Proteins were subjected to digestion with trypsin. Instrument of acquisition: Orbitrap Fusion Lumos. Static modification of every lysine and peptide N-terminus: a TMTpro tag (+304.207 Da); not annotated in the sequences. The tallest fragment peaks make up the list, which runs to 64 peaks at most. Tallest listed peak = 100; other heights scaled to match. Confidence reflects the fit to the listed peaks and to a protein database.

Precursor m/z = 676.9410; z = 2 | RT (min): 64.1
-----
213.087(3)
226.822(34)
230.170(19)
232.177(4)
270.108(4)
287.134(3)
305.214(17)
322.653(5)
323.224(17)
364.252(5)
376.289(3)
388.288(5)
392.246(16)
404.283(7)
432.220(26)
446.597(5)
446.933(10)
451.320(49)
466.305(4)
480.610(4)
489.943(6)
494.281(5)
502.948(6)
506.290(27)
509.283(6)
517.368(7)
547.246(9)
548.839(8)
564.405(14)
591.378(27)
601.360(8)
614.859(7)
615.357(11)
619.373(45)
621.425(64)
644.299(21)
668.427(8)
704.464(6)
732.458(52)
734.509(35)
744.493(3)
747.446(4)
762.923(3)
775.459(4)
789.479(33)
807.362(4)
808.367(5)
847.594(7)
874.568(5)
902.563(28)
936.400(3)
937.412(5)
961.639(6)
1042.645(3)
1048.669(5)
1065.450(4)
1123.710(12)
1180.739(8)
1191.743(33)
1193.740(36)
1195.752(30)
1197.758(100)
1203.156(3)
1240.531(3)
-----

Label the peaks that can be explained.
451.320 (y1+); 564.405 (y2+); 621.425 (y3+); 734.509 (y4+); 847.594 (y5+); 961.639 (y6+); 392.246 (b1+); 506.290 (b2+); 619.373 (b3+); 732.458 (b4+); 789.479 (b5+); 902.563 (b6+); 601.360 (b3-H2O+); 364.252 (a1+); 591.378 (a3+); 704.464 (a4+); 874.568 (a6+); 668.427 (prec-NH3++); 305.214 (tag ion)

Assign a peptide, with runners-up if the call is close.
* SNIIGIK [secure]

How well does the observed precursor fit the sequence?
The theoretical m/z is 676.9415, which gives an error of -0.7 ppm.

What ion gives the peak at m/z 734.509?
m/z 734.509: y4+, the last 4 residues (IGIK), charge 1+.